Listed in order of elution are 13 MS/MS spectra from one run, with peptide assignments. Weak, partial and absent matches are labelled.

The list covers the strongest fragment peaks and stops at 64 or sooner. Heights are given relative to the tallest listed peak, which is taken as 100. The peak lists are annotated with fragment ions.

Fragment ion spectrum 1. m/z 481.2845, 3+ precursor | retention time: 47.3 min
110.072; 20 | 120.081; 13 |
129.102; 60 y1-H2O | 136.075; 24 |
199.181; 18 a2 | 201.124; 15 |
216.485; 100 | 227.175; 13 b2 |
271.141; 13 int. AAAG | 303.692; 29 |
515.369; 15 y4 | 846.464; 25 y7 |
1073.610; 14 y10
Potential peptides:
1) ILAAAGVSEDIRVK: 90%
Mods: none
Mass error: +1.1 ppm
Intensity explained: 44%
Backbone bonds with an ion: 4 of 13
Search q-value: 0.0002
Source protein: Small ribosomal subunit protein uS13 (rpsM, Q8DS35)

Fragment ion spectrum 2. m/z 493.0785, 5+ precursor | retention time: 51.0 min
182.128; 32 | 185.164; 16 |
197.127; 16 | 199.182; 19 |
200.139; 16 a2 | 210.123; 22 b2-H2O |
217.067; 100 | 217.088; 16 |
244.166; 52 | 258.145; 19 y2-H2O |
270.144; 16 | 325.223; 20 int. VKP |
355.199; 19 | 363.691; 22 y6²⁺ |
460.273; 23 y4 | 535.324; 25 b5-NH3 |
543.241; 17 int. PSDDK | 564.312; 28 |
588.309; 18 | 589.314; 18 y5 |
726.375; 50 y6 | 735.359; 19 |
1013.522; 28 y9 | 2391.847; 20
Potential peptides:
1) QVKPVKPSDDKLLSSIHEAIEK: 60%

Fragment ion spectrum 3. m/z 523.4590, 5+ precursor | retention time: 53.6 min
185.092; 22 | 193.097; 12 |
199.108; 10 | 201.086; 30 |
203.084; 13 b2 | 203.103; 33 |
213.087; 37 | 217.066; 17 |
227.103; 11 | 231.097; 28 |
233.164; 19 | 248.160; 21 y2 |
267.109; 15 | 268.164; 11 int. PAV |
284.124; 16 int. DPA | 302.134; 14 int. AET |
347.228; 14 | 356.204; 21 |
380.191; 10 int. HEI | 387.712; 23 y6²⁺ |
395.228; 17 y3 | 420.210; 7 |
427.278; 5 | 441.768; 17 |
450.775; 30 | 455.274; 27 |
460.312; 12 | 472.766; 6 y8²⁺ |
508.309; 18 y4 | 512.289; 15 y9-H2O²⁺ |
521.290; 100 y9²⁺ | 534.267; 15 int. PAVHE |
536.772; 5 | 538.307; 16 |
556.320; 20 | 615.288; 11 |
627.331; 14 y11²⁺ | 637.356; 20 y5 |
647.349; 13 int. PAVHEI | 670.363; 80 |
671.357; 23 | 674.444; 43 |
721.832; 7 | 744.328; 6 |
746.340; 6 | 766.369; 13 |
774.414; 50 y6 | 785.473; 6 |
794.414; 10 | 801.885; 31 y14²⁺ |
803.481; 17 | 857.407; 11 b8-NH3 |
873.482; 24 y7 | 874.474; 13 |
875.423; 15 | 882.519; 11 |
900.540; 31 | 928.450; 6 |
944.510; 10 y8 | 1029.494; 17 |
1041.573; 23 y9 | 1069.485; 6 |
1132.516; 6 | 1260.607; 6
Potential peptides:
1) MAETALKEHGYEPDPAVHEIFTK: 99%
Mods: none
Mass error: +0.2 ppm
Intensity explained: 39%
Backbone bonds with an ion: 11 of 22
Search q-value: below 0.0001
Source protein: Formate acetyltransferase (pfl, Q59934)
Probably mixed in: RQAVTNPETILSIK, charge 3, m/z 523.97; its peaks: y3 347.228, b3 356.204, b4 455.274, y4 460.312, b5 556.320, b6 670.363, y6 674.444, y8 900.540

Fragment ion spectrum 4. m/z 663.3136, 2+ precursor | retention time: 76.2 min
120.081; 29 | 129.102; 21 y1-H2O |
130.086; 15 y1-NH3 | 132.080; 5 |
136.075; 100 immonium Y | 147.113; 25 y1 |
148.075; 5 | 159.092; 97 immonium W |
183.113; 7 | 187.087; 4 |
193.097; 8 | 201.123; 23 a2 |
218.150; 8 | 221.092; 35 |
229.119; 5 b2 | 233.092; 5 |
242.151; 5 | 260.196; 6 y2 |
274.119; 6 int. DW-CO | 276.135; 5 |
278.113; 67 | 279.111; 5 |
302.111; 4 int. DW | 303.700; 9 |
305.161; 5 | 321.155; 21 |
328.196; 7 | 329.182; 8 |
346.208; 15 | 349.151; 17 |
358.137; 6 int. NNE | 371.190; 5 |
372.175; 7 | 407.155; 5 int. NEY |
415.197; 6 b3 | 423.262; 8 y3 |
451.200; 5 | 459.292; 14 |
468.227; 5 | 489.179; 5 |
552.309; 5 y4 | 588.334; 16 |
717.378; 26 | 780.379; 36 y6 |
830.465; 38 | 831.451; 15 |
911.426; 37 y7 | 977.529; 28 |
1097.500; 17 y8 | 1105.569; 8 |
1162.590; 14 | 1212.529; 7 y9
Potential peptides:
1) LDWMNNEYIK: 99%
Mods: none
Mass error: +0.4 ppm
Intensity explained: 48%
Backbone bonds with an ion: 8 of 9
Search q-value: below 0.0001
Source protein: Glutamate--tRNA ligase (gltX, Q8DVX9)
Probably mixed in: YGGAFLEELQAK, charge 2, m/z 663.34; its peaks: y2 218.150, b2 221.092, b3 278.113, y3 346.208, b4 349.151, y4 459.292, y5 588.334, y6 717.378, y7 830.465, y8 977.529

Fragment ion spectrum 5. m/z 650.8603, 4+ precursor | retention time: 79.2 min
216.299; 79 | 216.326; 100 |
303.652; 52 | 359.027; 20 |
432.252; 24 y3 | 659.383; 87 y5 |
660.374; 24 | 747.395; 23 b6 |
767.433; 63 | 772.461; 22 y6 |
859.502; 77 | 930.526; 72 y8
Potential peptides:
1) KLLDNYPQHSFITLASLNLKER: 90%
Mods: none
Mass error: -0.0 ppm
Intensity explained: 36%
Backbone bonds with an ion: 5 of 21
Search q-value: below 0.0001
Source protein: Aminoacyltransferase (IGS65_004440, A0AAX1K6G2)

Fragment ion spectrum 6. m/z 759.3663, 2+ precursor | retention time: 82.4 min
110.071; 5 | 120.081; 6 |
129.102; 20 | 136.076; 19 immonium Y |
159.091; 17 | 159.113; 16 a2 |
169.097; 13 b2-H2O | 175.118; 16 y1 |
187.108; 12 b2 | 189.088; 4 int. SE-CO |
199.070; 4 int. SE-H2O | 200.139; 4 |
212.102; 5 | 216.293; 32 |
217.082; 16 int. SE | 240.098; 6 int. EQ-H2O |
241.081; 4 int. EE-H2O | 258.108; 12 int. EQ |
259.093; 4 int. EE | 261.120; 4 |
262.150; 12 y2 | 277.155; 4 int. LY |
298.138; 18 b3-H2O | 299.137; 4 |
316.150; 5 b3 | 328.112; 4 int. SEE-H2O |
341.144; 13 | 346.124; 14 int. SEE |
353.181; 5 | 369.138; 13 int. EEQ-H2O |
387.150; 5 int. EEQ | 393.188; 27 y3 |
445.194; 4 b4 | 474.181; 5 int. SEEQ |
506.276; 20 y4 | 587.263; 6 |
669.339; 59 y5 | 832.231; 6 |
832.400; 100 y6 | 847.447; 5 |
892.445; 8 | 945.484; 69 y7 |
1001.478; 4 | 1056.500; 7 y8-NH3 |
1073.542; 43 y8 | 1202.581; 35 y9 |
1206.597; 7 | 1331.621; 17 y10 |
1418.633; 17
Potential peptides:
1) VSEEQLYYIMSR: 99%
Mods: none
Mass error: -3.4 ppm
Intensity explained: 78%
Backbone bonds with an ion: 10 of 11
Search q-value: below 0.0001
Source protein: FeS assembly protein SufB (SMU_1293c, Q8DTP0)

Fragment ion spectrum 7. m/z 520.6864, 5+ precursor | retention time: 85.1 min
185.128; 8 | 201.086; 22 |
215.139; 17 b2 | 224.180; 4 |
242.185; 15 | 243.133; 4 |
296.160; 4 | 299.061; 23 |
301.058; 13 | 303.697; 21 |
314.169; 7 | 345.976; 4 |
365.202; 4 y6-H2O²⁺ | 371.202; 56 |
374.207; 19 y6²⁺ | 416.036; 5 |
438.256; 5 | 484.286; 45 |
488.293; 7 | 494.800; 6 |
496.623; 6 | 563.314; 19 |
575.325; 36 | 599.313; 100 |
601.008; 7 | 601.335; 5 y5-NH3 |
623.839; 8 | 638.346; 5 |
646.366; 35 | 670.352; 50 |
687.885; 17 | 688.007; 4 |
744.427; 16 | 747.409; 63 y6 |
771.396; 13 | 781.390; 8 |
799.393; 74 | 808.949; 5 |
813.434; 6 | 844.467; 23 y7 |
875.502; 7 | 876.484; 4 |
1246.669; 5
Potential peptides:
1) TLLPQYMVPSHIYIVPEFPINK: 60%

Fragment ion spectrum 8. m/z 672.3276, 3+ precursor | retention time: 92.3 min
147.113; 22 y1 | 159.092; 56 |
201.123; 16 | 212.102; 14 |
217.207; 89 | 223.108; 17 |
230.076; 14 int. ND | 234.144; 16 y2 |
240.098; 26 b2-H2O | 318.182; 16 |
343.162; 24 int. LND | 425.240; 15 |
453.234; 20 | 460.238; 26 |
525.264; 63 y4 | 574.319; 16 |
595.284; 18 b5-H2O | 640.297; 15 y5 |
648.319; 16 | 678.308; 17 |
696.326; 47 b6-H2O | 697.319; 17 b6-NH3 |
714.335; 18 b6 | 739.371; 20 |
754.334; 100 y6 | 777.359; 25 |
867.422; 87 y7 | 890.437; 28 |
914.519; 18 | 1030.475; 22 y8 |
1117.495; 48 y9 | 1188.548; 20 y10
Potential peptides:
1) EQLNQTLASYLNDYQSK: 99%
Mods: none
Mass error: -1.7 ppm
Intensity explained: 58%
Backbone bonds with an ion: 10 of 16
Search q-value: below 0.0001
Source protein: YpmS family protein (IGS65_005025, A0AAX1K0F2)

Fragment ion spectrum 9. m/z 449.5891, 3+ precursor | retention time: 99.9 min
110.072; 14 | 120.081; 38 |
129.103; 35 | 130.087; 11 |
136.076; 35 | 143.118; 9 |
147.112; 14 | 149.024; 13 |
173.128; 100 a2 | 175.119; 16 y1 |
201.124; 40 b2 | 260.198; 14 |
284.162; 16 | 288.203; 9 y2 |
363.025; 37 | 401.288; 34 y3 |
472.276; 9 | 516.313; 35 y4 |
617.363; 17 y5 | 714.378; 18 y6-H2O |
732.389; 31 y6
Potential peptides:
1) SIISTIDTDLLR: 99%
Mods: none
Mass error: +0.1 ppm
Intensity explained: 55%
Backbone bonds with an ion: 7 of 11
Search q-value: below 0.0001
Source protein: Penicillin-binding protein PBP1B (pbp1b, A0AAX1K2I8)

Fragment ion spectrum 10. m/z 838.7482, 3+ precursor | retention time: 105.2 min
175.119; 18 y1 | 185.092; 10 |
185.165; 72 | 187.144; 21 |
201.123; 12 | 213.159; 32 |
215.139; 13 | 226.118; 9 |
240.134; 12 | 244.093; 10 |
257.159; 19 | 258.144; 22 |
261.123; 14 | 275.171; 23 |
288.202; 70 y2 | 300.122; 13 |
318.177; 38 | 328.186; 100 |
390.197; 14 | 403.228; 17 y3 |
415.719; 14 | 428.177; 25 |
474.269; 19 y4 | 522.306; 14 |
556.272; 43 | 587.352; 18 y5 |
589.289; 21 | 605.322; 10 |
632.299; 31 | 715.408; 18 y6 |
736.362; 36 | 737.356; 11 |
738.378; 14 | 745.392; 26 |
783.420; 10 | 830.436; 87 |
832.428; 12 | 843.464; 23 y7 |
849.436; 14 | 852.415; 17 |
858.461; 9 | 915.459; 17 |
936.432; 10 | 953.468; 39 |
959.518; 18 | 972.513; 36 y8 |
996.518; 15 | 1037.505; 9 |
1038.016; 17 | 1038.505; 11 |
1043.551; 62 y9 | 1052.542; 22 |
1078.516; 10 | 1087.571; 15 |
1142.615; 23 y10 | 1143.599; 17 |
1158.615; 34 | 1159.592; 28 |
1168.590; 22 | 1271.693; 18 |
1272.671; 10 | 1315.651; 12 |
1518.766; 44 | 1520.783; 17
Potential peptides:
1) NGQGADAMLESPSLVAEQQLADLR selected as M+1: 90%
Mods: none
Intensity explained: 20%
Backbone bonds with an ion: 10 of 23
Probably mixed in: LGDRVQLVGDDFFVTNTDYLAR, charge 3, m/z 838.76; its peaks: y4 522.306, y6 738.378, y7 852.415, y8 953.468, y9 1052.542, b11 1168.590

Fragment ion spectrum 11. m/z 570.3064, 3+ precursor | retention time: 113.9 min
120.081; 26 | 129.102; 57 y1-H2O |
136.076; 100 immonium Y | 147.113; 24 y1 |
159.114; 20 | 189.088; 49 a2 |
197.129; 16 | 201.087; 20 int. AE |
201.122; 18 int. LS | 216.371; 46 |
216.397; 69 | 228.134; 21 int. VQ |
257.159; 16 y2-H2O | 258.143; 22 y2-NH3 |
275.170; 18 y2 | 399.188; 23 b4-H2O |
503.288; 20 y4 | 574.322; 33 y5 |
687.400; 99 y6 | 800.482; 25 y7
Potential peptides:
1) DTLSVETYLLAEVQK: 90%
Mods: none
Mass error: +2.5 ppm
Intensity explained: 76%
Backbone bonds with an ion: 6 of 14
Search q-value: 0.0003
Source protein: DNA-directed RNA polymerase subunit beta' (rpoC, Q8DS47)

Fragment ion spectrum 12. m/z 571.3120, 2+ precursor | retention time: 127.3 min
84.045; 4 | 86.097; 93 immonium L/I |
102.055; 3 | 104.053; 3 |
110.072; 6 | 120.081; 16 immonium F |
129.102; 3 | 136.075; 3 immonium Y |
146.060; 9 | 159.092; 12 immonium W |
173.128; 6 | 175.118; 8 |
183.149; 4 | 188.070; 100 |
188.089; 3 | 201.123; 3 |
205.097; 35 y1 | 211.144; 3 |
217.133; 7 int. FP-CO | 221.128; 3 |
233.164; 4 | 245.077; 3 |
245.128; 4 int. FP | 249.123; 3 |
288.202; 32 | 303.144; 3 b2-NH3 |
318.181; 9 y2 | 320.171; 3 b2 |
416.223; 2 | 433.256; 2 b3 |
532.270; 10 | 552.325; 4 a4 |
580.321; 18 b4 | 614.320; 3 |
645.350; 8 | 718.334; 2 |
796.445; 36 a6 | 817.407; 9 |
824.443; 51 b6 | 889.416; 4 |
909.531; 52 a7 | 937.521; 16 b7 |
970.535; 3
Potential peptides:
1) YRLFPFIW: 99%
Mods: none
Mass error: -2.3 ppm
Intensity explained: 60%
Backbone bonds with an ion: 5 of 7
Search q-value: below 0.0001
Source protein: Isoprenylcysteine carboxylmethyltransferase family protein (IGS65_006675, A0AAX1K0X8)

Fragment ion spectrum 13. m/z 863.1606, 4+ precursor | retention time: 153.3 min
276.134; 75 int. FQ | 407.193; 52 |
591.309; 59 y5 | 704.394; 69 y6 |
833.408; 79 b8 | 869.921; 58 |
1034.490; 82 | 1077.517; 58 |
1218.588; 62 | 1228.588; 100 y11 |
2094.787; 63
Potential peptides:
1) SFAEIADVAQIFQEYASFGFGHSQDISESLR: 60%

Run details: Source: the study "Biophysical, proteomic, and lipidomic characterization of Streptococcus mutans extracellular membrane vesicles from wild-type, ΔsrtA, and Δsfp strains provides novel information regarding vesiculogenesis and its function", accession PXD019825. Origin (species): Streptococcus mutans serotype C. Sample details: material: cytoplasmic membrane; medium: Terleckyj defined medium; genotype: sfp deletion. The protease used was trypsin. Acquired on Q Exactive HF.